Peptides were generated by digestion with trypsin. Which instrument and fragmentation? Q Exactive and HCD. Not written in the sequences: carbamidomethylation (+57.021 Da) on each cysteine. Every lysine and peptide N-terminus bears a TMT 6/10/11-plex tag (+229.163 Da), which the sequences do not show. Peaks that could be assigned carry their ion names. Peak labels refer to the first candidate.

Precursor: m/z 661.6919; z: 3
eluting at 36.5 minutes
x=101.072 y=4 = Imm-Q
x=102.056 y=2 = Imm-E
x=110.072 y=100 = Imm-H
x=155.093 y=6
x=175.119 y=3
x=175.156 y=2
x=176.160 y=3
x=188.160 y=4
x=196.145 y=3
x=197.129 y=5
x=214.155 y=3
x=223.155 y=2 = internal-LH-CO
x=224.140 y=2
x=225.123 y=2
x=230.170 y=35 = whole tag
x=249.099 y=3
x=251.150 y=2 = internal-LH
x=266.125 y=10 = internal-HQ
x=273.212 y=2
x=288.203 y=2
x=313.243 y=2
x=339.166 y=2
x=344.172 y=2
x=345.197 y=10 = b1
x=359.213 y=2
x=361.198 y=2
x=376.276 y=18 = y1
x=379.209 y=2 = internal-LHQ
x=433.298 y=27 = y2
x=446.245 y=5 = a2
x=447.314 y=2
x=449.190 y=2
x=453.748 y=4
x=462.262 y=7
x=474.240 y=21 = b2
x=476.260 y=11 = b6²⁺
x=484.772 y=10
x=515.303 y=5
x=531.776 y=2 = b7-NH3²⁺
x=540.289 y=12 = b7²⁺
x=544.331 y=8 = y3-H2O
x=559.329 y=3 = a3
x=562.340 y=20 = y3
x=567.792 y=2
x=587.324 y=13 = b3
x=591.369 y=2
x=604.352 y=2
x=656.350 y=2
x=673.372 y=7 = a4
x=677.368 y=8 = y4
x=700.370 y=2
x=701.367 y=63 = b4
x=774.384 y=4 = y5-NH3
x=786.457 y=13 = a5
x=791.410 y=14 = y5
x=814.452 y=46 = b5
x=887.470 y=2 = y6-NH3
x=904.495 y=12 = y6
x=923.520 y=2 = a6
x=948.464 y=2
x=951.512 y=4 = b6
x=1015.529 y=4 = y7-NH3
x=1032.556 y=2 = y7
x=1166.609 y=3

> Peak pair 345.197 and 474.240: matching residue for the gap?
The gap comes to 129.043. The residue that fits is glutamate (E), residue mass 129.043.

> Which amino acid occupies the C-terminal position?
Lysine (K)

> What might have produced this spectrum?
1. DEINLHQLNDEGK: 0.99

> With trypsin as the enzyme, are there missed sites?
None were missed.

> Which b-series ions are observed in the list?
b1, b2, b3, b4, b5, b6 and b7.

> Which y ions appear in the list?
y1, y2, y3, y4, y5, y6 and y7.